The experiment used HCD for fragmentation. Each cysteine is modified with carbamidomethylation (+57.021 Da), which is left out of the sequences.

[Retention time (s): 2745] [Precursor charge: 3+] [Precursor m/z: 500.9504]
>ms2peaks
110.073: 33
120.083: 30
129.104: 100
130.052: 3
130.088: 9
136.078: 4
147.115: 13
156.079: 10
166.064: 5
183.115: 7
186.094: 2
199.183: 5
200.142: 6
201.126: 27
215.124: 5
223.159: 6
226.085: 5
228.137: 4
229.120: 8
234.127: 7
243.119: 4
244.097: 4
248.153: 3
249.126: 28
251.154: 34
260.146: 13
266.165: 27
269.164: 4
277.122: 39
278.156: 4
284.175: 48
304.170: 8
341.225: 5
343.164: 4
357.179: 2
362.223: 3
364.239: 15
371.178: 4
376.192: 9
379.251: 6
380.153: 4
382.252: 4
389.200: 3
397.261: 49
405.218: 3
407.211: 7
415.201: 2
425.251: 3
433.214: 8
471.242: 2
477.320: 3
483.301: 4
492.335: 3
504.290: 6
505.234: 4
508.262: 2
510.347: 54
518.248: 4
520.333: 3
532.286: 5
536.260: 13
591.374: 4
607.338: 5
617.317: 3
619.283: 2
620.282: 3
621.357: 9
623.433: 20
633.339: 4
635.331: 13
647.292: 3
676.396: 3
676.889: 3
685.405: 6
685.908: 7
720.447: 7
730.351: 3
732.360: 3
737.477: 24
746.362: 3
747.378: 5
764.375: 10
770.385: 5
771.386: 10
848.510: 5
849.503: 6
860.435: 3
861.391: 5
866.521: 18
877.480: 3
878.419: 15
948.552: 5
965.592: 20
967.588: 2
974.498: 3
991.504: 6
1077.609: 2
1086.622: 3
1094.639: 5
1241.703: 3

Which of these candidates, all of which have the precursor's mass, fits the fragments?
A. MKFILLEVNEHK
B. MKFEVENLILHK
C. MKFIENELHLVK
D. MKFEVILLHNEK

Pick B, MKFEVENLILHK. Matched b and y ion counts: 8 for A, 19 for B, 7 for C and 12 for D.

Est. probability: 99%
Fragment annotation: 147.115 [y1], 284.175 [y2], 397.261 [y3], 510.347 [y4], 623.433 [y5], 737.477 [y6], 866.521 [y7], 965.592 [y8], 483.301 [y8++], 1094.639 [y9], 1241.703 [y10], 621.357 [y10++], 685.405 [y11++], 260.146 [b2], 536.260 [b4], 635.331 [b5], 764.375 [b6], 878.419 [b7], 991.504 [b8], 129.104 [y1-H2O], 130.088 [y1-NH3], 266.165 [y2-H2O], 379.251 [y3-H2O], 492.335 [y4-H2O], 720.447 [y6-NH3], 848.510 [y7-H2O], 425.251 [y7-NH3++], 1077.609 [y9-NH3], 676.396 [y11-H2O++], 676.889 [y11-NH3++], 243.119 [b2-NH3], 518.248 [b4-H2O], 617.317 [b5-H2O], 746.362 [b6-H2O], 861.391 [b7-NH3], 508.262 [a4], 607.338 [a5], 200.142 [internal NL-CO], 201.126 [internal EV-CO], 223.159 [internal LH-CO], 226.085 [internal EN-H2O], 228.137 [internal NL], 229.120 [internal EV], 244.097 [internal EN], 249.126 [internal FE-CO], 251.154 [internal LH], 277.122 [internal FE], 341.225 [internal NLI], 343.164 [internal VEN], 357.179 [internal ENL], 364.239 [internal ILH], 376.192 [internal FEV], 405.218 [internal KFE], 504.290 [internal KFEV], 505.234 [internal FEVE], 110.073 [immonium H], 120.083 [immonium F], 685.908 [y11++ isotope]